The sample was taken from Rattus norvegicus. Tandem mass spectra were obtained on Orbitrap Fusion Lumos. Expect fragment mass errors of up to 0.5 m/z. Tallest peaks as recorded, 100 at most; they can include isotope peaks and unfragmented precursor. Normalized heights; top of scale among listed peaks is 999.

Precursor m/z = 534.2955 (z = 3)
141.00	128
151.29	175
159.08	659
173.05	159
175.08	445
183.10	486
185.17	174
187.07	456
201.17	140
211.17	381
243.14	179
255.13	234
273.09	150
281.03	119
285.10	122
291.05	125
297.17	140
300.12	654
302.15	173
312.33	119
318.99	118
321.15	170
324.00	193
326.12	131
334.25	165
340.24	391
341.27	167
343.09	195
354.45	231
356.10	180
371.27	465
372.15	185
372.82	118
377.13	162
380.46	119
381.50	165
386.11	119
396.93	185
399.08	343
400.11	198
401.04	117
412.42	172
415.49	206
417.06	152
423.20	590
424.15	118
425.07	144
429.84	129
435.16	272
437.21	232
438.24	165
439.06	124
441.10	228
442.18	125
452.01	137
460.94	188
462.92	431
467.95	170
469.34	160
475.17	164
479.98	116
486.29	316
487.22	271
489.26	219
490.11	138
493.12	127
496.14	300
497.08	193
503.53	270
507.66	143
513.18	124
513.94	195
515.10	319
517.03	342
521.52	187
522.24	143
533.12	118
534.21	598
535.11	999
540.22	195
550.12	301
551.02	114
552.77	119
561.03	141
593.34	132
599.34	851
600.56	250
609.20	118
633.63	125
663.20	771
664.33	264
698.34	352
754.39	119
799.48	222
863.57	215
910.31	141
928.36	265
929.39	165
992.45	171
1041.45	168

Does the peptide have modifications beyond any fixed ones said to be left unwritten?
Yes - oxidation on M12.

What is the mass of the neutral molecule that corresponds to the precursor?
Result 1599.865 Da; calc: (m/z − 1.00728) × 3.

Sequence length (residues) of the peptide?
Number of residues: 14.

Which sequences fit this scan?
GELVPLETVLDM[+15.9949]LR - 99%

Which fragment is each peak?
159.08 -> a2, 175.08 -> y1, 187.07 -> b2, 300.12 -> b3, 399.08 -> b4, 435.16 -> y3, 496.14 -> b5, 550.12 -> y4, 551.02 -> y4 M+1, 609.20 -> b6, 663.20 -> y5, 664.33 -> y5 M+1, 992.45 -> y8

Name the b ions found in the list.
b2, b3, b4, b5 and b6.

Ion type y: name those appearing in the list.
y1, y3, y4, y5 and y8.

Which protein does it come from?
Adenylate kinase isoenzyme 1 (Ak1, P39069), residues 64 to 77.

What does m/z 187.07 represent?
m/z 187.07 is due to b2, that is, the first 2 residues (GE), charge 1+.